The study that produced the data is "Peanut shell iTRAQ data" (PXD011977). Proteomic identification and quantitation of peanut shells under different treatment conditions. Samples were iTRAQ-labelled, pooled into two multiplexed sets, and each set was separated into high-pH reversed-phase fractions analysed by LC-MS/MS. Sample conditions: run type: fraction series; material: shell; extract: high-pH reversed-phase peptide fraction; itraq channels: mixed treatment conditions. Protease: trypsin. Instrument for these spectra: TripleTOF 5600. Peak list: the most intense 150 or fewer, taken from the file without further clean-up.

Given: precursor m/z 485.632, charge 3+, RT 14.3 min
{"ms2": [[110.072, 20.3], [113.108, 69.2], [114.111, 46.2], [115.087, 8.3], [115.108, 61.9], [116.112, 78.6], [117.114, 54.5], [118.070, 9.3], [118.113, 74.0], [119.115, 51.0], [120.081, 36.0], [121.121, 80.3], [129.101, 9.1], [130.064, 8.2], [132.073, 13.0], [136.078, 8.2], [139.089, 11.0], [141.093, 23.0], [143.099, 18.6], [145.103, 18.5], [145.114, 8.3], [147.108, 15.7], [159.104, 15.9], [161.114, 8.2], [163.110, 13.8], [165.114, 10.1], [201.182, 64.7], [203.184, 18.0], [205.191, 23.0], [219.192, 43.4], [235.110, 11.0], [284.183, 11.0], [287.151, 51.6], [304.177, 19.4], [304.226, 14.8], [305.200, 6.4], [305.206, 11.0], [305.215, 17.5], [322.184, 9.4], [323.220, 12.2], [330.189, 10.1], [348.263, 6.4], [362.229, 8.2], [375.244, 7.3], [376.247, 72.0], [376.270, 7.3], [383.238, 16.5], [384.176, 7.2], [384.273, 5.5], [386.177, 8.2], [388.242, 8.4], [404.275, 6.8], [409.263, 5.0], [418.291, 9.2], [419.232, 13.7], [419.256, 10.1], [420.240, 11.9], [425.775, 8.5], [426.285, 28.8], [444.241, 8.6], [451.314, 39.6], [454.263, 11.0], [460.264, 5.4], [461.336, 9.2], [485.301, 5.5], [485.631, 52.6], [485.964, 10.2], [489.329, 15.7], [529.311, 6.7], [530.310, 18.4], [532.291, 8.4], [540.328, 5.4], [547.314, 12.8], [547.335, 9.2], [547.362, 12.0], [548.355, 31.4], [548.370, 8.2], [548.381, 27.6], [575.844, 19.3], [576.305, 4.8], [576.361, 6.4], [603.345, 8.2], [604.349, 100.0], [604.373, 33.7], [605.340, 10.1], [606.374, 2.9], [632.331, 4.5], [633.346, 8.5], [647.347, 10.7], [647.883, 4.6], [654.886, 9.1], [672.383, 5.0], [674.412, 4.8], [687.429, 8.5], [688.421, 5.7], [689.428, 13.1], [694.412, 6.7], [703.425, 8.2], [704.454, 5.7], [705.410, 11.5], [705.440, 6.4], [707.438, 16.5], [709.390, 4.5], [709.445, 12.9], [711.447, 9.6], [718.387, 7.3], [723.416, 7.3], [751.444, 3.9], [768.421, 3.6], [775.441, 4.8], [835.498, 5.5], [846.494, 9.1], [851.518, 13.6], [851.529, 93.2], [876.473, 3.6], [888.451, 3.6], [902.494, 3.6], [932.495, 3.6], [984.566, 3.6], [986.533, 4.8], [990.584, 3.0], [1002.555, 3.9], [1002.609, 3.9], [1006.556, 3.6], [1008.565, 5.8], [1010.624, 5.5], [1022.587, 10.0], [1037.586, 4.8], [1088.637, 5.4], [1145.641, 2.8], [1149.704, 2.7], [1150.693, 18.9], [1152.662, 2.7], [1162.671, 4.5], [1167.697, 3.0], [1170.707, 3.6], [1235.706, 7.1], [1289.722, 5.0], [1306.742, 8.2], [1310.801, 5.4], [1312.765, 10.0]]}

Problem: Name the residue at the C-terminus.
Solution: Lysine, i.e. K.

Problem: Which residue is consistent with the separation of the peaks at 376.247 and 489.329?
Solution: Spacing 113.082 -> leucine or isoleucine (L/I), residue mass 113.084.

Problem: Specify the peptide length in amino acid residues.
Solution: Peptide length = 7 residues.

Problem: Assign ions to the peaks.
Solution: 451.314 y1+ +K[iTRAQ8plex], 704.454 y3+ +RP, 851.529 y4+ +F, 540.328 y6++ +LD, 376.247 b1+ +[iTRAQ8plex]-A, 489.329 b2+ +L, 604.349 b3+ +D, 454.263 b5++ +FR, 687.429 y3-NH3+, 461.336 a2+, 576.361 a3+, 485.631 precursor+++, 113.108 reporter, 114.111 reporter, 115.108 reporter, 116.112 reporter, 117.114 reporter, 118.113 reporter, 119.115 reporter, 121.121 reporter, 485.964 precursor+++ M+1

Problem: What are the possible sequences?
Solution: [iTRAQ8plex]-ALDFRPK[iTRAQ8plex], 0.90

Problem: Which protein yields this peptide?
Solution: Serine hydroxymethyltransferase (Ahy_B10g101420, A0A444WZH2), residues 302 to 308 (shared; other genes: 4).

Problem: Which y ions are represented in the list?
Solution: y1, y3, y4 and y6.

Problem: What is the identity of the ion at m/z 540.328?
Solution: For m/z 540.328, the assignment is y6++: the last 6 residues (LDFRPK), charge 2+.

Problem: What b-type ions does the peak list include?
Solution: b1, b2, b3 and b5.